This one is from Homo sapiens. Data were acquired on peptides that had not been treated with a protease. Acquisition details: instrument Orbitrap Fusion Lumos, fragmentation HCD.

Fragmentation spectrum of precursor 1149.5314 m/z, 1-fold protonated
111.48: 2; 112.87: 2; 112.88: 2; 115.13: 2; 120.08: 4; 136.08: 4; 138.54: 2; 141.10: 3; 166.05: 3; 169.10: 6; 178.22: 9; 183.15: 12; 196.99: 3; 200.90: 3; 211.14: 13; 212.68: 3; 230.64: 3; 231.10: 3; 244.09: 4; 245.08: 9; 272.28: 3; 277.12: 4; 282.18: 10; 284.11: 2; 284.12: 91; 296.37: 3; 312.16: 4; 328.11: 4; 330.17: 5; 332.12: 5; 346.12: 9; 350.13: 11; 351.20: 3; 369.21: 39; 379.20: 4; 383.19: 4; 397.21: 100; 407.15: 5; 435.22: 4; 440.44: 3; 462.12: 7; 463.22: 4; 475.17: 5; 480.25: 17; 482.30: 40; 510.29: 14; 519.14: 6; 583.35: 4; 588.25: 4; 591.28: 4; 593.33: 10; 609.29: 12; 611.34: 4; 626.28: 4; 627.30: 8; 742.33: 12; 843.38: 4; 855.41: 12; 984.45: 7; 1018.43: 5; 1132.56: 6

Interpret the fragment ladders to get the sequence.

The precursor appears at m/z 1149.5314 with charge 1+; its neutral mass is 1148.524 Da.

b series, N-terminal end first, starting from the mass of a proton (1.007):
b2 211.14: +210.13 = a gap (could be L/I + P, in either order)
b3 282.18: +71.04 = A
b4 397.21: +115.03 = D
b5 510.29: +113.08 = L/I
b6 611.34: +101.05 = T
b8 855.41: +244.07 = a gap (could be D + E, or M(+15.99) + P, in either order)
b9 984.45: +129.04 = E
Last b ion to MH+ minus water: 147.07 = F

Together the steps give [gap 210.13]ADLT[gap 244.07]EF, with each open stretch written as its mass. L = Leu or Ile.

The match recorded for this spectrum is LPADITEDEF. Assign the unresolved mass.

- LP: calculated 210.137, observed 210.13
- ED: calculated 244.070, observed 244.07
Whole peptide: calculated 1148.524 Da, measured 1148.524.

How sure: secure
Fragment annotation: 211.14 (b2); 282.18 (b3); 397.21 (b4); 510.29 (b5); 611.34 (b6); 855.41 (b8); 984.45 (b9); 277.12 (y2-H2O); 1018.43 (y9-H2O); 593.33 (b6-H2O); 183.15 (a2); 369.21 (a4); 482.30 (a5); 583.35 (a6); 284.12 (PAD internal); 312.16 (DIT-H2O internal); 328.11 (TED-H2O internal); 330.17 (DIT internal); 346.12 (TED internal); 475.17 (TEDE internal); 627.30 (PADITE internal); 120.08 (F immonium)